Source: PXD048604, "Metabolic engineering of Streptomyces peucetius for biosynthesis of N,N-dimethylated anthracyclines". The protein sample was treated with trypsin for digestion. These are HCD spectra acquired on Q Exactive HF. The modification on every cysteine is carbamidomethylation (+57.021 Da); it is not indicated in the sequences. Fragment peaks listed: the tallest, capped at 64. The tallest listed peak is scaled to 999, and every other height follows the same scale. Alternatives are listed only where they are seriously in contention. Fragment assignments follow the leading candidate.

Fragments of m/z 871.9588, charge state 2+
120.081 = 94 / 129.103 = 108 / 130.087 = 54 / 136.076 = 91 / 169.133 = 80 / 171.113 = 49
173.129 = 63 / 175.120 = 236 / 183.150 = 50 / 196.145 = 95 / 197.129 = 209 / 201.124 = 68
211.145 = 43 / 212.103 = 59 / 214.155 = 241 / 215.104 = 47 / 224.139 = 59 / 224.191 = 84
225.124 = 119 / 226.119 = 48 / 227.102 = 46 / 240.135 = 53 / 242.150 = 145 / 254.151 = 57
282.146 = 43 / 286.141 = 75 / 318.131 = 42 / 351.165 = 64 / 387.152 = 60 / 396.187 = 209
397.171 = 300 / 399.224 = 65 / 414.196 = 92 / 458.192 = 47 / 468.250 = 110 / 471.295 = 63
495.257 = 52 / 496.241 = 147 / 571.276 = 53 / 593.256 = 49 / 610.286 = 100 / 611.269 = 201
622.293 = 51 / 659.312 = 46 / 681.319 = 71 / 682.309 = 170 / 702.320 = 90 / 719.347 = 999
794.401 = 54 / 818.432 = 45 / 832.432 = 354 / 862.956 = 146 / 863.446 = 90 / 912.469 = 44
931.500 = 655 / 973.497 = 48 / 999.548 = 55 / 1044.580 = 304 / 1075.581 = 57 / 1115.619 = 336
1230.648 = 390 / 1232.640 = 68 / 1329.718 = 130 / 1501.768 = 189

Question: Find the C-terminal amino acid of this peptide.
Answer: The residue is arginine (R).

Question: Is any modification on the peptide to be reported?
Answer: No modifications to list.

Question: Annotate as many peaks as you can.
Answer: 175.120 = y1 +R | 622.293 = y6 | 719.347 = y7 +P | 832.432 = y8 +I | 931.500 = y9 +V | 1044.580 = y10 +I | 1115.619 = y11 +A | 1230.648 = y12 +D | 1329.718 = y13 +V | 1501.768 = y15 +GD | 242.150 = b2 +QL | 414.196 = b4 +GD | 702.320 = y7-NH3 | 224.139 = b2-H2O | 225.124 = b2-NH3 | 282.146 = b3-NH3 | 396.187 = b4-H2O | 397.171 = b4-NH3 | 495.257 = b5-H2O | 496.241 = b5-NH3 | 610.286 = b6-H2O | 611.269 = b6-NH3 | 681.319 = b7-H2O | 682.309 = b7-NH3 | 794.401 = b8-H2O | 214.155 = a2 | 862.956 = precursor-H2O 2+ | 863.446 = precursor-NH3 2+ | 171.113 = LG internal | 183.150 = IP-CO internal | 211.145 = IP internal | 212.103 = PGG internal | 215.104 = DV internal | 286.141 = LGD internal | 387.152 = GDVD internal | 399.224 = VDAI internal | 120.081 = imm. F

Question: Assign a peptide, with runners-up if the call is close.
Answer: QLGDVDAIVIPGGFGER - confident

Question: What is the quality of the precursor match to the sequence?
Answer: Calc. m/z 871.9572, error +1.8 ppm.